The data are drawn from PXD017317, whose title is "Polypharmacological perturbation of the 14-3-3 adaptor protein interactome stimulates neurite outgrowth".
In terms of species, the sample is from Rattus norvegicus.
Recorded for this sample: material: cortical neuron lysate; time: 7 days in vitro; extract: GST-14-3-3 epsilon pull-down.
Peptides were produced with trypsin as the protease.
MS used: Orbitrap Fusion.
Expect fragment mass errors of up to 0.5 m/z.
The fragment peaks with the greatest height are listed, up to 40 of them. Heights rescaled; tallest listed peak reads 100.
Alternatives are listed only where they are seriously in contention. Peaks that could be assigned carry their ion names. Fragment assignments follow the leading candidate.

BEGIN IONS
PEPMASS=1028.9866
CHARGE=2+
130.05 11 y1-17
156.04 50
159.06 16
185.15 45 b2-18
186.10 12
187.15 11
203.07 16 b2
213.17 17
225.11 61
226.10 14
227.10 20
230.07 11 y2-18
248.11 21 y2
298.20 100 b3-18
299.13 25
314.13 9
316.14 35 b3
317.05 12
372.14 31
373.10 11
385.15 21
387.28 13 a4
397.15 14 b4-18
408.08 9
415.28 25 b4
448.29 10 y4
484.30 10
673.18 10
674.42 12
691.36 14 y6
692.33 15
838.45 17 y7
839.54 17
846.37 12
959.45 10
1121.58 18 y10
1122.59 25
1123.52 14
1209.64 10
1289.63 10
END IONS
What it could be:
* TTIVIC[Carbamidomethyl]C[Carbamidomethyl]SPSVFNEAETK at M+1 | tentative, 55%
* TTIVIC[Carbamidomethyl]C[Carbamidomethyl]SPSVFN[Deamidated]EAETK | doubtful, 20%
The 1 Da shift has two readings: isotope or deamidation.
Observed mass: 2055.959 Da (M+1 peak)